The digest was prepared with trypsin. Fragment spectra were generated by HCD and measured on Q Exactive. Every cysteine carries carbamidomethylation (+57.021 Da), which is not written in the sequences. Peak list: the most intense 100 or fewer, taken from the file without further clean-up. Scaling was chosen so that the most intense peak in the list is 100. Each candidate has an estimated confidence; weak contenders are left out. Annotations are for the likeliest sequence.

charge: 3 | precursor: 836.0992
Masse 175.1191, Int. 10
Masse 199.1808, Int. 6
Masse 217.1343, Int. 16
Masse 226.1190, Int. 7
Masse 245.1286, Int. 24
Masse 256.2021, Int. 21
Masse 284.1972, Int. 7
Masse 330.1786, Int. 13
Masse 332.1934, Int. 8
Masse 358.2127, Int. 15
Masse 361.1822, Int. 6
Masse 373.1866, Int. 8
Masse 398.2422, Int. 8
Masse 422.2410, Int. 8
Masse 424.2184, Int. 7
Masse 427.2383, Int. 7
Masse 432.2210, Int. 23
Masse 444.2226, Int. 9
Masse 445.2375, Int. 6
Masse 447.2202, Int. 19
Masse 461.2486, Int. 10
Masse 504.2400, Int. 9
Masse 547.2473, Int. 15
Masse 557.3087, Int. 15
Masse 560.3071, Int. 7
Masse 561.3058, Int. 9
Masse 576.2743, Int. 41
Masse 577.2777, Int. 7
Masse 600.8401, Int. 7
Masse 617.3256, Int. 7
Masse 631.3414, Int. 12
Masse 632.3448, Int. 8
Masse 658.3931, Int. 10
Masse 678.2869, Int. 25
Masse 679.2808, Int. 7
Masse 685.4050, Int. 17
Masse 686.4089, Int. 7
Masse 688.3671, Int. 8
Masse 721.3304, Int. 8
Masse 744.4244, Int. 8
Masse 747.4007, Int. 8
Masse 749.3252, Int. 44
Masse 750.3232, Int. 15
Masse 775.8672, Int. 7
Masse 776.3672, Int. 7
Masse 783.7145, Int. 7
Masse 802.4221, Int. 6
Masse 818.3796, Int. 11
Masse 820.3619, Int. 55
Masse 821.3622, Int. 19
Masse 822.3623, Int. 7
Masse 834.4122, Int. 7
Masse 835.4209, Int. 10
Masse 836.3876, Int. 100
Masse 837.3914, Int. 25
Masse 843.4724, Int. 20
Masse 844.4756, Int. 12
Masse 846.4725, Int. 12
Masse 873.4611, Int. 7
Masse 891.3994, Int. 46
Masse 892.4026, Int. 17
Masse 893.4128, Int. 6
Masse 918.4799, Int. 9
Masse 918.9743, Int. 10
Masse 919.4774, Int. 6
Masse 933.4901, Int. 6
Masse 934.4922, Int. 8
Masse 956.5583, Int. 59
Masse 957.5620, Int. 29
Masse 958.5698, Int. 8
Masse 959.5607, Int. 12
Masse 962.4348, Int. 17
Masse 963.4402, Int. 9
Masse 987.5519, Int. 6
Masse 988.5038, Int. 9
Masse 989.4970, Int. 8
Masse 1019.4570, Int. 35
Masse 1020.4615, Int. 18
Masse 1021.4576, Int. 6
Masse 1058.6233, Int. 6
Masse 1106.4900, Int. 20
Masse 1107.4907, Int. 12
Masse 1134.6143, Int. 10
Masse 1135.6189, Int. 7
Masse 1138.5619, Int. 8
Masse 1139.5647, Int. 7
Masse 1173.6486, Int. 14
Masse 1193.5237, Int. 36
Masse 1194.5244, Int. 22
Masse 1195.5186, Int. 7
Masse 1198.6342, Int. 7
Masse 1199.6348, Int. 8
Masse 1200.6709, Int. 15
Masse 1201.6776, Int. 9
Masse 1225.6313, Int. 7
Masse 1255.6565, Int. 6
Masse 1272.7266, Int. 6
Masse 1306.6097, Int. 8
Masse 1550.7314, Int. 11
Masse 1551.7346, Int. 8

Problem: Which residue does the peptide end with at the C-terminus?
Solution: Arginine, written R.

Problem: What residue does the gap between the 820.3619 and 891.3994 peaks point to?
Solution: The distance between the peaks is 71.0375, which fits the residue mass of alanine (A), 71.0371.

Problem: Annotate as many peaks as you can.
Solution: b9 at 956.5583, y8 at 820.3619, y9 at 891.3994, y7 at 749.3252, y13 at 1193.5237, y11 at 1019.4570, b9 isotope at 957.5620, y6 at 678.2869, PF internal at 245.1286, y4 at 432.2210, y13 isotope at 1194.5244, b8 at 843.4724, y12 at 1106.4900, y8 isotope at 821.3622, y11 isotope at 1020.4615, y9 isotope at 892.4026, y10 at 962.4348, PF-CO internal at 217.1343, b11 at 1200.6709, y7 isotope at 750.3232, PFQAL internal at 557.3087, LPF internal at 358.2127, y5 at 547.2473, b8 isotope at 844.4756, y12 isotope at 1107.4907, y16 at 1550.7314, y1 at 175.1191, PFQA internal at 444.2226, b11 isotope at 1201.6776, y10 isotope at 963.4402, y14 at 1306.6097, PFQ internal at 373.1866, b14^2 at 744.4244, b9 2nd isotope at 958.5698, b8^2 at 422.2410, y16 isotope at 1551.7346, y16^2 at 775.8672, y16^2 isotope at 776.3672, y8 2nd isotope at 822.3623, y13 2nd isotope at 1195.5186, b11^2 at 600.8401, y3 at 361.1822, y9 2nd isotope at 893.4128, y11 2nd isotope at 1021.4576

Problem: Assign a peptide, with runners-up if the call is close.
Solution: SALKPFQALPFLSSGAAAAMDAGER
Confidence: very high

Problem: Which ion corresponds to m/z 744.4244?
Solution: m/z 744.4244 is b14^2: the first 14 residues (SALKPFQALPFLSS), charge 2+.